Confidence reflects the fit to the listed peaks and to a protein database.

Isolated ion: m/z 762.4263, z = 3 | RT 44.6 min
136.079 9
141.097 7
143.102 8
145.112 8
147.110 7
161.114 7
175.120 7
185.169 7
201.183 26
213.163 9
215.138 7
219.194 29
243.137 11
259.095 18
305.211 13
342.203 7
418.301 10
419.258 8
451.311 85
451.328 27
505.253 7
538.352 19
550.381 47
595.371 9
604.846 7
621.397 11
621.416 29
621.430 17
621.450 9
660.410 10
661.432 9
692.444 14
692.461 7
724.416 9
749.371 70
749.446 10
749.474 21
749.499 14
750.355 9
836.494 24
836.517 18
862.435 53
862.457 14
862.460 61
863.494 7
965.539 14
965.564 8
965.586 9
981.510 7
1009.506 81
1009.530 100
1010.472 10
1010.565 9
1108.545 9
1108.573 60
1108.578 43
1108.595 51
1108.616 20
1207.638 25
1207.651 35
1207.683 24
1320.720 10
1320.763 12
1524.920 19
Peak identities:
m/z 451.31: y(1) +K[+304.2054]
m/z 550.38: y(2) +V
m/z 621.43: y(3) +A
m/z 692.46: y(4) +A
m/z 749.47: y(5) +G
m/z 836.52: y(6) +S
m/z 965.56: y(7) +E
m/z 419.26: b(1) +[+304.2054]-N
m/z 749.37: b(4) +TND
m/z 862.46: b(5) +I
m/z 1009.53: b(6) +F
m/z 1108.60: b(7) +V
m/z 1207.65: b(8) +V
m/z 1320.76: b(9) +L
m/z 342.20: int. VLE
m/z 305.21: intact tag
Matches: {"[+304.2054]-NTNDIFVVLESGAAVK[+304.2054]": "confident, 99%"}
Modifications: an iTRAQ 8-plex tag on the N-terminus and an iTRAQ 8-plex tag on K16
Chemical formula: C88[13C]14H169N25[15N]2O31
Theoretical neutral mass: 2284.2888 Da
Precursor error: -13.9 ppm
Measured neutral mass: 2284.257 Da

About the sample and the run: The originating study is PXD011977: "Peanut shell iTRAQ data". Taxon: Arachis hypogaea. The sample: run type: fraction series; material: shell; extract: high-pH reversed-phase peptide fraction; itraq channels: mixed treatment conditions. Cleavage enzyme: trypsin. The peptides were measured on TripleTOF 5600.